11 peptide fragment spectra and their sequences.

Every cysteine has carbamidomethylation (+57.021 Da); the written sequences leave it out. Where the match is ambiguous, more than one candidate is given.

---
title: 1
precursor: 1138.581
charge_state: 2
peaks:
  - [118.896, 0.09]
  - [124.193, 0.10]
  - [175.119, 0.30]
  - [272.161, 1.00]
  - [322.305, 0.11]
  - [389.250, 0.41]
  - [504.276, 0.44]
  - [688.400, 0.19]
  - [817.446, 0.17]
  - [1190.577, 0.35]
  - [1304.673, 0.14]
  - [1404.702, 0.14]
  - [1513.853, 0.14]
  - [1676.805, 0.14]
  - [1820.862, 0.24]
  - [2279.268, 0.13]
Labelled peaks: y1 at 175.119; y3 at 389.250; y4 at 504.276; y6 at 688.400; y7 at 817.446; y10 at 1190.577; y12 at 1404.702; y16 at 1676.805; y18 at 1820.862; b3 at 272.161
Likeliest peptide: TGLIAGSGGASTLNQMEAIDTLR
Estimated confidence: 0.90
Alternatives: none

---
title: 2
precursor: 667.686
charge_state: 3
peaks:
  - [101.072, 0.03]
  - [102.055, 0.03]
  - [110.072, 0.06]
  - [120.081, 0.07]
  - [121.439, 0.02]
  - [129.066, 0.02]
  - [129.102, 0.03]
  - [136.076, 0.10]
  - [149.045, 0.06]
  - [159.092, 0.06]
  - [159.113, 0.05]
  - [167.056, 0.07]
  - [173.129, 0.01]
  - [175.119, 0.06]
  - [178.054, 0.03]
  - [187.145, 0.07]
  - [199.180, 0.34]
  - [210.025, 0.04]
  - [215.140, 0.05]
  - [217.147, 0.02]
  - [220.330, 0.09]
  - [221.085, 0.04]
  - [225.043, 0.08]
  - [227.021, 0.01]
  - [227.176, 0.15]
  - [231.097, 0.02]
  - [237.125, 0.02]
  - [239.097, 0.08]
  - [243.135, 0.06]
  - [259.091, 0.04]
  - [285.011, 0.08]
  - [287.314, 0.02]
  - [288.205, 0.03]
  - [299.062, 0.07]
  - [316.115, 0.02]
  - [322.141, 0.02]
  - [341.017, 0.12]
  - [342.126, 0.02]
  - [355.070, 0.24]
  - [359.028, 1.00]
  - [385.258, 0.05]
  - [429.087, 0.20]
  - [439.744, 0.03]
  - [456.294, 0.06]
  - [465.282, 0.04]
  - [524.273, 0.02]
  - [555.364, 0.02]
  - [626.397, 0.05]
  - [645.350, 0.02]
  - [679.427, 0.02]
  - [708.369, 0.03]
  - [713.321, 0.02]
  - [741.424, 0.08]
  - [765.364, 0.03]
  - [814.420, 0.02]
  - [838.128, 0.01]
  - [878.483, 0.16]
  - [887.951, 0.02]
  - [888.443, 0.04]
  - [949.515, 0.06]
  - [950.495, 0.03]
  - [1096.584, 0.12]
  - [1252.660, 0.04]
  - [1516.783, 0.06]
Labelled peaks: y1 at 175.119; y2 at 288.205; y3 at 385.258; y4 at 456.294; y5 at 555.364; y6 at 626.397; y7 at 741.424; y8 at 878.483; y8++ at 439.744; y9 at 949.515; y10 at 1096.584; y12 at 1252.660; y13++ at 708.369; y14 at 1516.783; y16++ at 887.951; b2 at 227.176; y15-H2O++ at 814.420; a2 at 199.180; internal TYG at 322.141; E immonium at 102.055; H immonium at 110.072; F immonium at 120.081; Y immonium at 136.076
Likeliest peptide: ILEETYGVFAHDAVAPLR
Estimated confidence: 0.99
Alternatives: none

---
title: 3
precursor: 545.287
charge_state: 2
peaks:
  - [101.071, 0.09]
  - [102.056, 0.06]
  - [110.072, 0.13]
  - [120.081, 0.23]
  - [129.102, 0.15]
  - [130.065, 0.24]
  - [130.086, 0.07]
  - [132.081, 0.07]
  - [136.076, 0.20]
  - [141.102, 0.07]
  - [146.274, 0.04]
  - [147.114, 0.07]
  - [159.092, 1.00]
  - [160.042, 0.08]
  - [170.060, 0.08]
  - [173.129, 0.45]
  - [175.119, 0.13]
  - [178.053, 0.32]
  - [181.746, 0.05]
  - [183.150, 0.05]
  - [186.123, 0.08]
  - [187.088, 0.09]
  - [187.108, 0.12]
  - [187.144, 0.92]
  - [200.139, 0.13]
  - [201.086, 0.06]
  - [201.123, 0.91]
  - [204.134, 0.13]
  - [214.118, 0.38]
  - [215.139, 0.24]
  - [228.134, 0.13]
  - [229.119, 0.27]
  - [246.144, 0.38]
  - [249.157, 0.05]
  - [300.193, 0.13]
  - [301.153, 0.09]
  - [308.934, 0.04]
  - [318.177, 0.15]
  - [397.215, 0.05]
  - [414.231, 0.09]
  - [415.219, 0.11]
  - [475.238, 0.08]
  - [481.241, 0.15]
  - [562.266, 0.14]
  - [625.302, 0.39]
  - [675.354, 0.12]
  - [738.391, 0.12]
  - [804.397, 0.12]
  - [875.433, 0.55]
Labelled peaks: y1 at 175.119; y4 at 475.238; y5 at 562.266; y6 at 675.354; y7 at 804.397; y8 at 875.433; b2 at 215.139; b4 at 415.219; a2 at 187.144; E immonium at 102.056; W immonium at 159.092
Likeliest peptide: TLAELSGGWR
Estimated confidence: 0.99
Alternatives: none

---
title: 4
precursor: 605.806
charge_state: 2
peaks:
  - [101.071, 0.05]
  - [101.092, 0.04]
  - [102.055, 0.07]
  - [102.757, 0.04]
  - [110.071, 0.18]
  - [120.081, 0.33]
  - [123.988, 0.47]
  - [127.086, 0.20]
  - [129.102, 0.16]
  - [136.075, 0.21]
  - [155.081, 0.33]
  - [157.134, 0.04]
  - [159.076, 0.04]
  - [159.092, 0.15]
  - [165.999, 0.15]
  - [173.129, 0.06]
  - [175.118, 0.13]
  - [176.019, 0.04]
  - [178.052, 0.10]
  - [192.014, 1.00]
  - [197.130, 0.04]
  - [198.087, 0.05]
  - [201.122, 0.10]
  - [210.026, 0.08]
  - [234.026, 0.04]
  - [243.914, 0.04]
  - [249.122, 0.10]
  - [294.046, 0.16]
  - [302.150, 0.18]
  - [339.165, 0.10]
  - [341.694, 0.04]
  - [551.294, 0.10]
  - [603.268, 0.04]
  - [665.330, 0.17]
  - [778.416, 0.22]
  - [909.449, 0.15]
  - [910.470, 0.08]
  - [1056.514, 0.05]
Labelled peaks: y1 at 175.118; y4 at 551.294; y5 at 665.330; y6 at 778.416; y7 at 909.449; y8 at 1056.514; b2 at 155.081; b3 at 302.150; a2 at 127.086; Q immonium at 101.071; F immonium at 120.081
Likeliest peptide: GPFMINFQTR
Estimated confidence: 0.99
Alternatives: none

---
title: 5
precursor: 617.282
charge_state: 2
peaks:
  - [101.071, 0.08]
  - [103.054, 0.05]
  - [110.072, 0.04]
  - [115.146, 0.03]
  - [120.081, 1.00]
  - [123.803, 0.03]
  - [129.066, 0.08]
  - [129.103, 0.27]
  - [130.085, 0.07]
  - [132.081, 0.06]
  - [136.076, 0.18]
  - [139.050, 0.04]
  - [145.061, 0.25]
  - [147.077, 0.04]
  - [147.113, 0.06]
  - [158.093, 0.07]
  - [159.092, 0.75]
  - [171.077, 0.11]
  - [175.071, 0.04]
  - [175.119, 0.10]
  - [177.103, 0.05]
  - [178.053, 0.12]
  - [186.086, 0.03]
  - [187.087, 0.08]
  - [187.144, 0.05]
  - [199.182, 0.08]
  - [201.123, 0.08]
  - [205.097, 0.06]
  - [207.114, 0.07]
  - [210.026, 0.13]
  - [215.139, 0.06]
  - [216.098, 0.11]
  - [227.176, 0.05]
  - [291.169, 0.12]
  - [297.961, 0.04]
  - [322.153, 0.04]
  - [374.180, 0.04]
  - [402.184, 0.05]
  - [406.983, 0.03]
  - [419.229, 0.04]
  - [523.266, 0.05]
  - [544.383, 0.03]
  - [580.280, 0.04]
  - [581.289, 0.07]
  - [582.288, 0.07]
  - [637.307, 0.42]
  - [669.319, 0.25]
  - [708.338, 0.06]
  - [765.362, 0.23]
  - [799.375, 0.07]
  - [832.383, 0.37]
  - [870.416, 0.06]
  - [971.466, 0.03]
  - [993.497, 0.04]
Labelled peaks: y1 at 147.113; y3 at 291.169; y4 at 419.229; y5 at 582.288; y6 at 669.319; y7 at 832.383; b2 at 145.061; b3 at 216.098; b4 at 402.184; y1-H2O at 129.103; y1-NH3 at 130.085; a4 at 374.180; Q immonium at 101.071; Y immonium at 136.076; W immonium at 159.092
Likeliest peptide: SGAWYSYQGSK
Estimated confidence: 0.99
Alternatives: none

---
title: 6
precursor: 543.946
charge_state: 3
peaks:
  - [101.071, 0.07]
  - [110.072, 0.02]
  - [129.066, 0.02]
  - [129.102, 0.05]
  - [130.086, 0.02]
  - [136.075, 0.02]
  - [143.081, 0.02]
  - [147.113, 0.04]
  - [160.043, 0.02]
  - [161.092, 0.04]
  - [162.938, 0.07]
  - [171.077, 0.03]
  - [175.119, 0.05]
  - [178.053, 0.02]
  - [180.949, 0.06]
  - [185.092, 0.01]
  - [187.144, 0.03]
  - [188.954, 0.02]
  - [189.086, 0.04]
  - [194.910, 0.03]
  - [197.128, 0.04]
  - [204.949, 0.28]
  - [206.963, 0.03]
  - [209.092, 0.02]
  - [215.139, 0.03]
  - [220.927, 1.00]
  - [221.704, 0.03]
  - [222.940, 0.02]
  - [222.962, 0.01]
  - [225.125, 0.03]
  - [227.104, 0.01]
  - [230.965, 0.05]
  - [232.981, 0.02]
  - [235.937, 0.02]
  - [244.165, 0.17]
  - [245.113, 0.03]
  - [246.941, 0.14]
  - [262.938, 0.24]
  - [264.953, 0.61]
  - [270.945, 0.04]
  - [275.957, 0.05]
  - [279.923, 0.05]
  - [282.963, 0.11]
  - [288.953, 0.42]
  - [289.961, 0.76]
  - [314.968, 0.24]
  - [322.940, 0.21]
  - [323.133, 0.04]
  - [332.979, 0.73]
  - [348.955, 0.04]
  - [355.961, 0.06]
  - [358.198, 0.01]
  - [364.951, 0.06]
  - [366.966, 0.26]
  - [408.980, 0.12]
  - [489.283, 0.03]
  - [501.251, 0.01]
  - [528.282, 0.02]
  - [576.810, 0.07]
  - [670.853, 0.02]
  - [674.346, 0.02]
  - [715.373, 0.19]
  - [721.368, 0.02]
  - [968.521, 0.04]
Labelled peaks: y1 at 175.119; y4 at 489.283; y9 at 968.521; y10++ at 528.282; y11++ at 576.810; y13++ at 670.853; y14++ at 721.368; b2 at 189.086; b2-H2O at 171.077; a2 at 161.092
Likeliest peptide: TSTSTPSPVAPDASRR
Estimated confidence: 0.90
Alternatives: none

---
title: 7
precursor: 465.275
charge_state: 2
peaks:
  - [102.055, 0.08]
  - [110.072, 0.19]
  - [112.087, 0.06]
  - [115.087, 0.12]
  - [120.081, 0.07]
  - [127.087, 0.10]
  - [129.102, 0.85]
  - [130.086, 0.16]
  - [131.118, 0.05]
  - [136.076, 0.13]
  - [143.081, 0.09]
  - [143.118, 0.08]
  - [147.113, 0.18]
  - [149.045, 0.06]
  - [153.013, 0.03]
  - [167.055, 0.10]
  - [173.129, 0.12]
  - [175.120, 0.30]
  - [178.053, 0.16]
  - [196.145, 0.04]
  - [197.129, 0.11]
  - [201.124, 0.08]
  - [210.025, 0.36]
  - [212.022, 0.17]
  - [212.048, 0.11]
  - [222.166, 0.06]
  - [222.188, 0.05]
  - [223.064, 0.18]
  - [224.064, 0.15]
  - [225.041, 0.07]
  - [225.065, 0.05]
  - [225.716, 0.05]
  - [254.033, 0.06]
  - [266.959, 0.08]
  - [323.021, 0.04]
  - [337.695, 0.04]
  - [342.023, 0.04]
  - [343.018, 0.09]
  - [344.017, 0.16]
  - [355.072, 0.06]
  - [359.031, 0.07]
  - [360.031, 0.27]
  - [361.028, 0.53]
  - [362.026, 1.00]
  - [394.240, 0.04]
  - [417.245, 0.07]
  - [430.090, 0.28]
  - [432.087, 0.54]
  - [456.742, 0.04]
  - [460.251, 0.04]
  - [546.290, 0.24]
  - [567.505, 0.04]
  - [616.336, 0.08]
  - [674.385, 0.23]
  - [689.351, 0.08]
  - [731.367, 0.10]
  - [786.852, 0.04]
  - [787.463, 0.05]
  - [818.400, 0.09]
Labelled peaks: y1 at 175.120; y3 at 417.245; y4 at 546.290; y5 at 674.385; y5++ at 337.695; y6 at 787.463; y6++ at 394.240; b2 at 143.081; a2 at 115.087; E immonium at 102.055; R-NH3 immonium at 112.087
Likeliest peptide: AALKELER
Estimated confidence: 0.90
Alternatives: none

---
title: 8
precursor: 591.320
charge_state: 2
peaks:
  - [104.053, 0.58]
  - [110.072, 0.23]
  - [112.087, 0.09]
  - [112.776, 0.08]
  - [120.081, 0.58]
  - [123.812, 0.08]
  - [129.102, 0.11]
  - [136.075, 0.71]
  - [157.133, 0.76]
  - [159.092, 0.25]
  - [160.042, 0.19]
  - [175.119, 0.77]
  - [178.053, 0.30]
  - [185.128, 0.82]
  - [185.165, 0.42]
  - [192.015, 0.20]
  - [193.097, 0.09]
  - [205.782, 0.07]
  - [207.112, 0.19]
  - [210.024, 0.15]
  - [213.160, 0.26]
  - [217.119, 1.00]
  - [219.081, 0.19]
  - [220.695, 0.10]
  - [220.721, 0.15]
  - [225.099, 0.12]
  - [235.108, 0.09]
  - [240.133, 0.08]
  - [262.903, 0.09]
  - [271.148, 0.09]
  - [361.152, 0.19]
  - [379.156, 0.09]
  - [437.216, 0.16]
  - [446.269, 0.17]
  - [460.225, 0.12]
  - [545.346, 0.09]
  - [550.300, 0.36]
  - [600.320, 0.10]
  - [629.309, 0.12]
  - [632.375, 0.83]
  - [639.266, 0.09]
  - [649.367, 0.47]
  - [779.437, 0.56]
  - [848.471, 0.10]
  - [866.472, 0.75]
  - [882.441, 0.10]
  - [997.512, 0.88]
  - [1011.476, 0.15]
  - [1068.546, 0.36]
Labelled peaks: y1 at 175.119; y4 at 446.269; y5 at 545.346; y6 at 632.375; y7 at 779.437; y8 at 866.472; y9 at 997.512; y10 at 1068.546; b2 at 185.128; y8-H2O at 848.471; a2 at 157.133; internal SF-CO at 207.112; internal MS at 219.081; internal SF at 235.108; M immonium at 104.053; R-NH3 immonium at 112.087; F immonium at 120.081
Likeliest peptide: IAMSFSVASLR
Estimated confidence: 0.99
Alternatives: none

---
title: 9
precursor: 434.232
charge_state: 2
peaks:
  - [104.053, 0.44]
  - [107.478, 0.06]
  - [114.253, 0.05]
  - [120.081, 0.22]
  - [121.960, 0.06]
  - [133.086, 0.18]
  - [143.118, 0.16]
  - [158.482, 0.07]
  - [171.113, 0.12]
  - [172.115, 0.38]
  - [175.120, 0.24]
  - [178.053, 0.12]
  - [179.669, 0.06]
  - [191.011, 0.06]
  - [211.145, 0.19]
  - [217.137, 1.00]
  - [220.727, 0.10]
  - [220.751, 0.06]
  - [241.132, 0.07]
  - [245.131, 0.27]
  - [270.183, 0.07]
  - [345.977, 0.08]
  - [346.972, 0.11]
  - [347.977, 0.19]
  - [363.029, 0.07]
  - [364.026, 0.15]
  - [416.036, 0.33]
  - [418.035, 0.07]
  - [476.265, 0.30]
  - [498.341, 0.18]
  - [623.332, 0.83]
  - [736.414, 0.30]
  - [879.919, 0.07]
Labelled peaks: y1 at 175.120; y4 at 476.265; y5 at 623.332; y6 at 736.414; b2 at 245.131; a2 at 217.137; internal GL-CO at 143.118; internal GL at 171.113; M immonium at 104.053; F immonium at 120.081
Likeliest peptide: MLFMGLR
Estimated confidence: 0.98
Alternatives: none

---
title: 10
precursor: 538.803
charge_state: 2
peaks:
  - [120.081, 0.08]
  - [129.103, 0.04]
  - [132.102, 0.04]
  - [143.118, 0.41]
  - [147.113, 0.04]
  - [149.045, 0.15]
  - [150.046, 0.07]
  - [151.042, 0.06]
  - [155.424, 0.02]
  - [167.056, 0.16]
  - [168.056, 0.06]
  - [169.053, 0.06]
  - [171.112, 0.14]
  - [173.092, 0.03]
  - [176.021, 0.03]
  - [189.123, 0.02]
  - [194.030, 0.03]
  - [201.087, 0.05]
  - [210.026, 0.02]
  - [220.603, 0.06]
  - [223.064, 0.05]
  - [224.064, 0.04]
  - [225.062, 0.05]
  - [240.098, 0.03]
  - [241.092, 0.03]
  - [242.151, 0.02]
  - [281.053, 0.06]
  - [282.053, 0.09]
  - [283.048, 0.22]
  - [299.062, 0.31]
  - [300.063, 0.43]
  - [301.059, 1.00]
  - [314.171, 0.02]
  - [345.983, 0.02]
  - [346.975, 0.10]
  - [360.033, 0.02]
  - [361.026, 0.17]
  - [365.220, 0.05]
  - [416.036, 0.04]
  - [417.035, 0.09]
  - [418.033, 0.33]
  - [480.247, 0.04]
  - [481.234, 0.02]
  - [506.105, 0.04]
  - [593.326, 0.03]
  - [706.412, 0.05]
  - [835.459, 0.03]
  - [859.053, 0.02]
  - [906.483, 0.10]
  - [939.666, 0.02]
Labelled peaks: y1 at 147.113; y3 at 365.220; y4 at 480.247; y5 at 593.326; y6 at 706.412; y7 at 835.459; y8 at 906.483; b2 at 171.112; b3 at 242.151; y1-H2O at 129.103; a2 at 143.118; F immonium at 120.081
Likeliest peptide: AVAELLDAFK
Estimated confidence: 0.99
Alternatives: none

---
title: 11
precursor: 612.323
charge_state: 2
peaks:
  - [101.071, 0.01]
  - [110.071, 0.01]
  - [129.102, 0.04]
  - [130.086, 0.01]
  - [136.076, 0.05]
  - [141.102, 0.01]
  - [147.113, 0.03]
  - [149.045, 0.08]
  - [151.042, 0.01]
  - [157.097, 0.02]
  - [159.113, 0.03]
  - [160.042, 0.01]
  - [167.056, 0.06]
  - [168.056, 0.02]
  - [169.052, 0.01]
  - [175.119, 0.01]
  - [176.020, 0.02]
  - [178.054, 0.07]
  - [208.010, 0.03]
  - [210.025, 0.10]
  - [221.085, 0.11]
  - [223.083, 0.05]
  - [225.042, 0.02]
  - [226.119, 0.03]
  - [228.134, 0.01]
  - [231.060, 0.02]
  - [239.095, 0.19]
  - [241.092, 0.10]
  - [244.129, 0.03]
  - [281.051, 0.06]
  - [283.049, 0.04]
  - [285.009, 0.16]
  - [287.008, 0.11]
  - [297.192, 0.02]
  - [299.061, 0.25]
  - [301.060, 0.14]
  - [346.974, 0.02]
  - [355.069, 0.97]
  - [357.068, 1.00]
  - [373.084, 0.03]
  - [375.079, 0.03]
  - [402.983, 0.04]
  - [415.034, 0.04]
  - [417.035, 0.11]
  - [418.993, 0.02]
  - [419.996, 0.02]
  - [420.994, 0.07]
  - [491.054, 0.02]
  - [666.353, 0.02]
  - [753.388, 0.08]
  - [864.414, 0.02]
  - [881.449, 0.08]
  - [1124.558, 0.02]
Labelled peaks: y1 at 175.119; y5 at 666.353; y6 at 753.388; y7 at 881.449; y10 at 1124.558; b2 at 157.097; b3 at 244.129; y7-NH3 at 864.414; b3-H2O at 226.119; a2 at 129.102; Q immonium at 101.071; Y immonium at 136.076
Likeliest peptide: VGSVQSYQLSR
Estimated confidence: 0.90
Alternatives: none

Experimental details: The proteins had been digested by trypsin. Spectra from Orbitrap Fusion. These are deconvoluted peaks, so an ion of higher charge, the precursor included, can appear at its 1+ m/z.